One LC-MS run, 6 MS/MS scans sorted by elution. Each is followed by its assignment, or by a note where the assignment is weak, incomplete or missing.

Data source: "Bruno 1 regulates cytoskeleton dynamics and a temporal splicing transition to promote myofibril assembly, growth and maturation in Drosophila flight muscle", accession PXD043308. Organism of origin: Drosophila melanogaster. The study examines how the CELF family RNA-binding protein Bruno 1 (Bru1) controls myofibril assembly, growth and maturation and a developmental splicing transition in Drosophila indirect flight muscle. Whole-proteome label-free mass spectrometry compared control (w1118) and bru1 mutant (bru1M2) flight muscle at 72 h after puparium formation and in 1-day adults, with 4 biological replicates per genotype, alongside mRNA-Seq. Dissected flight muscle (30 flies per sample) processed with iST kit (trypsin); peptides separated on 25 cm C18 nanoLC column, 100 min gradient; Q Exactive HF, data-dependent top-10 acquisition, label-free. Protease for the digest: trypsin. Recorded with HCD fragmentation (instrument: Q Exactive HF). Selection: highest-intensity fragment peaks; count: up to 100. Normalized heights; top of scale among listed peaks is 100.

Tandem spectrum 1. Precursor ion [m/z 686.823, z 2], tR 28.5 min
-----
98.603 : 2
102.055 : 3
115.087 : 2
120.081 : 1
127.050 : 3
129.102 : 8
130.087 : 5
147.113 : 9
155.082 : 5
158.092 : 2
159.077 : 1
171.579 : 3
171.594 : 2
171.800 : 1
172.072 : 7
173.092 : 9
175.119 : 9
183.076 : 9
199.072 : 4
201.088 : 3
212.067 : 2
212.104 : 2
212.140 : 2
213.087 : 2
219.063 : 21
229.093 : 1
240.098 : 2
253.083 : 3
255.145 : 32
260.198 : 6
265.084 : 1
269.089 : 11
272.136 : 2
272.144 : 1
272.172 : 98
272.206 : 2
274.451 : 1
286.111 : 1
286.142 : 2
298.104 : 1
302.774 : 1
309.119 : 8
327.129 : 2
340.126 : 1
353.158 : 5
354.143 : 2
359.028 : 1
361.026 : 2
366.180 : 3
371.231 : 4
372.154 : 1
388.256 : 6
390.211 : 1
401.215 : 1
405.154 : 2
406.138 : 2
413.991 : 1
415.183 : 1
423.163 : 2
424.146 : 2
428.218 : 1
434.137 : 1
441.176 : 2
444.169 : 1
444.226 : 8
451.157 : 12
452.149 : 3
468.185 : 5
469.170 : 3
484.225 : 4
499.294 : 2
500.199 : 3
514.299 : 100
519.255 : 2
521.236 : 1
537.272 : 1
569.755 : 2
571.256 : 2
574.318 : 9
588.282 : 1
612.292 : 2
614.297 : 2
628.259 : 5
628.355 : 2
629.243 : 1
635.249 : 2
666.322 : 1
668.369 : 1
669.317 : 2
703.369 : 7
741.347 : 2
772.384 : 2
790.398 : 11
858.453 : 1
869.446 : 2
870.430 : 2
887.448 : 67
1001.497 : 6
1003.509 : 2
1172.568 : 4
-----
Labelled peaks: 147.113 (y1 +K) | 260.198 (y2 +L) | 388.256 (y3 +Q) | 574.318 (y4 +E(+57.02)) | 703.369 (y5 +E) | 790.398 (y6 +S) | 887.448 (y7 +P) | 444.226 (y7^2) | 1001.497 (y8 +N) | 1172.568 (y10 +GN) | 201.088 (b2 +EA) | 372.154 (b4 +GN) | 129.102 (y1-H2O) | 130.087 (y1-NH3) | 371.231 (y3-NH3) | 772.384 (y6-H2O) | 869.446 (y7-H2O) | 870.430 (y7-NH3) | 183.076 (b2-H2O) | 240.098 (b3-H2O) | 354.143 (b4-H2O) | 468.185 (b5-H2O) | 469.170 (b5-NH3) | 102.055 (a1) | 173.092 (a2) | 428.218 (int E(+57.02)QL) | 500.199 (int PSEE(+57.02)) | 628.259 (int PSEE(+57.02)Q) | 741.347 (int PSEE(+57.02)QL)
Matches:
* EAGNNPSEE(+57.02)QLK, probability 65%
* EAGNNPSE(+57.02)EQLK, probability 10%
Same sequence; the site is what is uncertain.
Neutral mass: 1371.631 Da

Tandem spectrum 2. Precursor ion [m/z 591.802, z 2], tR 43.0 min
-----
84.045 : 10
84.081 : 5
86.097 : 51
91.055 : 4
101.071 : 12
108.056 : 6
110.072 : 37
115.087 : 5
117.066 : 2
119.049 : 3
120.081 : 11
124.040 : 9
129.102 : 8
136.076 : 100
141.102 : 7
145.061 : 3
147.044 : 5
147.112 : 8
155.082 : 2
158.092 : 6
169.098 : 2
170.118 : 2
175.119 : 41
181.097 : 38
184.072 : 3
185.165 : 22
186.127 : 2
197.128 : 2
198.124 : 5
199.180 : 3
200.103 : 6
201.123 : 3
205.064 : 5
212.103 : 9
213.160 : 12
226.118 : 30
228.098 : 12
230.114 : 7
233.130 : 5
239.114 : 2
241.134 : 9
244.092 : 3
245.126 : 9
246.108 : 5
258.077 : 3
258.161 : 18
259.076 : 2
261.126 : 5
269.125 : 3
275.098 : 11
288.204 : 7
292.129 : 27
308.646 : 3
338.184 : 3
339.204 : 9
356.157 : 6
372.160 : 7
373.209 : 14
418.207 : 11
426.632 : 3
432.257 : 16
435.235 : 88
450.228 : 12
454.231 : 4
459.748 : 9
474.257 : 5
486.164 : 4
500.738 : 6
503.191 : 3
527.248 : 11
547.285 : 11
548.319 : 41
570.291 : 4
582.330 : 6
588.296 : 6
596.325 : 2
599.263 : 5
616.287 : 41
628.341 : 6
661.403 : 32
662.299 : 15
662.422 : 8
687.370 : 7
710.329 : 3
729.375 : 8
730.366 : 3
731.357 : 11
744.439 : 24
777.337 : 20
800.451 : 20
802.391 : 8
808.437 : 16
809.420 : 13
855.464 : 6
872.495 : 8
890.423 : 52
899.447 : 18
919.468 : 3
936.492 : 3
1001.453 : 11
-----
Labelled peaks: 175.119 (y1 +R) | 338.184 (y2 +Y) | 435.235 (y3 +P) | 548.319 (y4 +L) | 661.403 (y5 +I) | 808.437 (y6 +M(+15.99)) | 936.492 (y7 +Q) | 145.061 (b2 +SG) | 246.108 (b3 +T) | 158.092 (y1-NH3) | 418.207 (y3-NH3) | 744.439 (y6-CH4SO) | 872.495 (y7-CH4SO) | 919.468 (y7-NH3) | 228.098 (b3-H2O) | 356.157 (b4-H2O) | 503.191 (b5-H2O) | 570.291 (b6-CH4SO) | 117.066 (a2) | 84.045 (immonium Q-NH3) | 86.097 (immonium L/I) | 101.071 (immonium Q) | 136.076 (immonium Y)
Matches:
* SGTQM(+15.99)ILPYR isolated at M+1, probability 99%
Mods: oxidation on M5
Intensity explained: 39%
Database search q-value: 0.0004
Neutral mass: 1181.589 Da (M+1 peak)

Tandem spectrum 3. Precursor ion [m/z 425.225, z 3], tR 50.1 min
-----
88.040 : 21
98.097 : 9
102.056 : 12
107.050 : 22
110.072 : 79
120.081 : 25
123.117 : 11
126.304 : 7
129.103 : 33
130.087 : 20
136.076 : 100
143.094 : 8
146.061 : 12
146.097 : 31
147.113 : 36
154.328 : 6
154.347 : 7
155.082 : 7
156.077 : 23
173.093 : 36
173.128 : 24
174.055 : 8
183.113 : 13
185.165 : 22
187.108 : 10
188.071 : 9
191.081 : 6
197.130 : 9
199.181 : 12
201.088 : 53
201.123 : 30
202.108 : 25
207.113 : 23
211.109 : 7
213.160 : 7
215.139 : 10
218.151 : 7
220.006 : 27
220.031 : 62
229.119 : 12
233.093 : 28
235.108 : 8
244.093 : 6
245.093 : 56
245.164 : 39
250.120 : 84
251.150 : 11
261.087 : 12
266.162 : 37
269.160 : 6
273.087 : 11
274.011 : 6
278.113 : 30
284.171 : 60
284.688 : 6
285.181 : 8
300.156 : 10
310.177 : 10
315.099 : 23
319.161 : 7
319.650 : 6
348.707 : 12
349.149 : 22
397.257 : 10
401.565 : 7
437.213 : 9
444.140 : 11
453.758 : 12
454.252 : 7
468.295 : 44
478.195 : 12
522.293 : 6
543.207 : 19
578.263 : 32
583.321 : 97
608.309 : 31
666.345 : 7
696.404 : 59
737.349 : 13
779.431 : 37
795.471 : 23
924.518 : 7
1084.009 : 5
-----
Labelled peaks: 147.113 (y1 +K) | 284.171 (y2 +H) | 397.257 (y3 +L) | 468.295 (y4 +A) | 583.321 (y5 +D) | 696.404 (y6 +I) | 348.707 (y6^2) | 795.471 (y7 +V) | 924.518 (y8 +E) | 278.113 (b2 +NY) | 349.149 (b3 +A) | 478.195 (b4 +E) | 129.103 (y1-H2O) | 130.087 (y1-NH3) | 266.162 (y2-H2O) | 453.758 (y8-H2O^2) | 454.252 (y8-NH3^2) | 261.087 (b2-NH3) | 250.120 (a2) | 300.156 (int AEV) | 437.213 (int DALH) | 88.040 (immonium D) | 102.056 (immonium E) | 110.072 (immonium H) | 136.076 (immonium Y)
Matches:
* NYAEVIDALHK isolated at M+1, probability 99%
Mods: none
Intensity explained: 46%
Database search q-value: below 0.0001
Neutral mass: 1272.653 Da (M+1 peak)

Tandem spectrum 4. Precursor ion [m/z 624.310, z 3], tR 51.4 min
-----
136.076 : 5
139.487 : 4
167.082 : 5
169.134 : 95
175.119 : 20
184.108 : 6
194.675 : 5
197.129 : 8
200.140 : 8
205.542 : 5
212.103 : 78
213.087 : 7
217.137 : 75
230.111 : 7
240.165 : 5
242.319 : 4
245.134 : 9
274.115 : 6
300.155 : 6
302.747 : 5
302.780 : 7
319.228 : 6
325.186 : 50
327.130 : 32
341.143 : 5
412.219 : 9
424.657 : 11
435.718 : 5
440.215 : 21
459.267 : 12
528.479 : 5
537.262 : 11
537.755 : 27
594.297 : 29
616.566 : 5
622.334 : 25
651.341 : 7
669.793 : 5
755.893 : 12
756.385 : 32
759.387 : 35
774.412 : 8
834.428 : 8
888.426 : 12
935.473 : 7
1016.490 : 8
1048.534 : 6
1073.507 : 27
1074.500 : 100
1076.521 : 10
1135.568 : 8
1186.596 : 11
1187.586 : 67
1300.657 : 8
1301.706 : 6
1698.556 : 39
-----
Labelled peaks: 175.119 (y1 +R) | 459.267 (y4 +NVA) | 622.334 (y5 +Y) | 759.387 (y6 +H) | 888.426 (y7 +E) | 1074.500 (y9 +GQ(+0.98)) | 537.755 (y9^2) | 1187.586 (y10 +I) | 594.297 (y10^2) | 1300.657 (y11 +I) | 756.385 (y13^2 +PN) | 245.134 (b2 +IM) | 435.718 (y7-H2O^2) | 217.137 (a2) | 184.108 (int PN-CO) | 212.103 (int PN) | 213.087 (int DP) | 300.155 (int IGQ(+0.98)) | 325.186 (int PNI) | 327.130 (int DPN) | 440.215 (int DPNI) | 136.076 (immonium Y)
Matches:
* IMDPNIIGQ(+0.98)EHYNVAR, probability 85%
Mods: deamidation on Q9
Intensity explained: 64%
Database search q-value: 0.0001
Neutral mass: 1869.908 Da

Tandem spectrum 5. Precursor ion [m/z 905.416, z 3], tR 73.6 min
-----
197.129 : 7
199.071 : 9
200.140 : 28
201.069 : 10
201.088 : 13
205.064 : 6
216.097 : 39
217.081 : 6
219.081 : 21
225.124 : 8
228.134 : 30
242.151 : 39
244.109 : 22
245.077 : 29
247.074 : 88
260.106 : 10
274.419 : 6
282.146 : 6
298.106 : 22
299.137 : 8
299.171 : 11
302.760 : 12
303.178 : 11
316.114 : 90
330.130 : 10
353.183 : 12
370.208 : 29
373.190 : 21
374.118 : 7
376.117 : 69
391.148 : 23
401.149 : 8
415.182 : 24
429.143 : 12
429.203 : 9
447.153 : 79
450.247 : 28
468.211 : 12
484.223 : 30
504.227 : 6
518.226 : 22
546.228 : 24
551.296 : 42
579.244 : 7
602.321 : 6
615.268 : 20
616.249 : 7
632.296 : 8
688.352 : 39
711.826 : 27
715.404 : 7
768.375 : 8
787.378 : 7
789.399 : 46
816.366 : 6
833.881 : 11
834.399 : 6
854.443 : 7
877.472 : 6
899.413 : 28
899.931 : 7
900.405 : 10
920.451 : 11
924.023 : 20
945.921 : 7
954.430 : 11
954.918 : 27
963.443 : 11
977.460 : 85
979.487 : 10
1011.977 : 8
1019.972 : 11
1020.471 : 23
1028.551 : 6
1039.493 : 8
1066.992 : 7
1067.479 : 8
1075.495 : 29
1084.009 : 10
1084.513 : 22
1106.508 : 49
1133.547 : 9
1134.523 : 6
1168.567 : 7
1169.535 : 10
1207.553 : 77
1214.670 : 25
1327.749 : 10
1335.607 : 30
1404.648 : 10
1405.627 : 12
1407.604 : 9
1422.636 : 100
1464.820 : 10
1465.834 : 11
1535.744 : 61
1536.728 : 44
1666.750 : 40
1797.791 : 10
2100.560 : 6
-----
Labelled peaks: 303.178 (y2 +QR) | 450.247 (y3 +F) | 551.296 (y4 +T) | 688.352 (y5 +H) | 789.399 (y6 +T) | 920.451 (y7 +M) | 977.460 (y8 +G) | 1106.508 (y9 +E) | 1207.553 (y10 +T) | 1335.607 (y11 +Q) | 1422.636 (y12 +S) | 711.826 (y12^2) | 1535.744 (y13 +L) | 768.375 (y13^2) | 1666.750 (y14 +M) | 833.881 (y14^2) | 1797.791 (y15 +M) | 899.413 (y15^2) | 963.443 (y16^2 +Q) | 1019.972 (y17^2 +L) | 1084.009 (y18^2 +Q) | 1133.547 (y19^2 +V) | 247.074 (b2 +MD) | 376.117 (b3 +E) | 447.153 (b4 +A) | 546.228 (b5 +V) | 787.378 (b7 +QL) | 1404.648 (y12-H2O) | 1405.627 (y12-NH3) | 954.430 (y16-H2O^2) | 954.918 (y16-NH3^2) | 1075.495 (y18-NH3^2) | 429.143 (b4-H2O) | 219.081 (a2) | 518.226 (a5) | 200.140 (int VQ-CO) | 201.088 (int EA) | 216.097 (int SQ) | 217.081 (int DE-CO) | 228.134 (int VQ) | 242.151 (int QL) | 245.077 (int DE) | 260.106 (int QM) | 298.106 (int DEA-H2O) | 299.171 (int AVQ) | 316.114 (int DEA) | 370.208 (int QLQ) | 373.190 (int LQM) | 391.148 (int QMM) | 415.182 (int DEAV) | 1020.471 (y17^2 isotope) | 1084.513 (y18^2 isotope)
Matches:
* MDEAVQLQMMLSQTEGMTHTFQR isolated at M+2, probability 99%
Mods: none
Intensity explained: 76%
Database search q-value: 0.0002
Neutral mass: 2713.226 Da (M+2 peak)

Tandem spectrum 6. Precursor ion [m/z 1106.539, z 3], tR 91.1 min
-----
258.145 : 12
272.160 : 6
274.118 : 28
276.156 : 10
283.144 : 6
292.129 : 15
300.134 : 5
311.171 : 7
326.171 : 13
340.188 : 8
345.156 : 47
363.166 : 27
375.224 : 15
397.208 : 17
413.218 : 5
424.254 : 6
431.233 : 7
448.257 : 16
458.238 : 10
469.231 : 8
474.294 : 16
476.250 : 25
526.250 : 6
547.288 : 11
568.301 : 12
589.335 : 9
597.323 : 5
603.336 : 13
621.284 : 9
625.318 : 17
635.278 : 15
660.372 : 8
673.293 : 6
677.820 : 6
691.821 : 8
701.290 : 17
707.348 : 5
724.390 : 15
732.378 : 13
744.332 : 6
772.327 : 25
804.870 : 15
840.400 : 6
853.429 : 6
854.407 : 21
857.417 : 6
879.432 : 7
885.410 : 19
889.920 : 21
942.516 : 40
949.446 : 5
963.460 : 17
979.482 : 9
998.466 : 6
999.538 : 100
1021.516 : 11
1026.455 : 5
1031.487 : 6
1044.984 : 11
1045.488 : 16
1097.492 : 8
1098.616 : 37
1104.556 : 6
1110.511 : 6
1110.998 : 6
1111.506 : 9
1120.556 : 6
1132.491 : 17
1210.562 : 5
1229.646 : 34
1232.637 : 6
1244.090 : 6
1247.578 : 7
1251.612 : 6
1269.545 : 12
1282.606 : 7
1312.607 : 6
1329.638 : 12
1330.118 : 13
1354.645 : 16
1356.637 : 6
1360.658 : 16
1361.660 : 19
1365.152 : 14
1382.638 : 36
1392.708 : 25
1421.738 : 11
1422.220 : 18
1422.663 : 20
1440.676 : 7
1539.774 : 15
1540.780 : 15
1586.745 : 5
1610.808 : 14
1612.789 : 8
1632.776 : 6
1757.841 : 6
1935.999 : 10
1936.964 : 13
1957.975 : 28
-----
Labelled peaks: 276.156 (y2 +EK) | 375.224 (y3 +V) | 474.294 (y4 +V) | 603.336 (y5 +E) | 732.378 (y6 +E) | 942.516 (y8 +PI) | 999.538 (y9 +G) | 1098.616 (y10 +V) | 1229.646 (y11 +M) | 1392.708 (y12 +Y) | 1539.774 (y13 +F) | 1610.808 (y14 +A) | 1935.999 (y17 +PEV) | 1329.638 (y23^2) | 1365.152 (y24^2 +A) | 292.129 (b3 +GFS) | 363.166 (b4 +A) | 476.250 (b5 +I) | 589.335 (b6 +L) | 660.372 (b7 +A) | 854.407 (b9 +GD(+21.98)) | 1132.491 (b11 +YD) | 1269.545 (b12 +H) | 635.278 (b12^2) | 1382.638 (b13 +L) | 691.821 (b13^2) | 804.870 (b15^2 +PE) | 889.920 (b17^2 +VA) | 963.460 (b18^2 +F) | 1044.984 (b19^2 +Y) | 1110.511 (b20^2 +M) | 1422.663 (b26^2) | 258.145 (y2-H2O) | 1356.637 (y24-NH3^2) | 274.118 (b3-H2O) | 345.156 (b4-H2O) | 458.238 (b5-H2O) | 448.257 (a5) | 1354.645 (a13) | 272.160 (int SAI) | 326.171 (int PEV) | 340.188 (int LPE) | 397.208 (int PEVA) | 469.231 (int PIEE) | 568.301 (int PIEEV) | 1045.488 (b19^2 isotope) | 1540.780 (y13 isotope)
Matches:
* GFSAILAGDYDHLPEVAFYMVGPIEEVVEK, carrying a sodium ion in place of a proton (+21.982 Da) at an undetermined site, probability 90%
Neutral mass: 3316.595 Da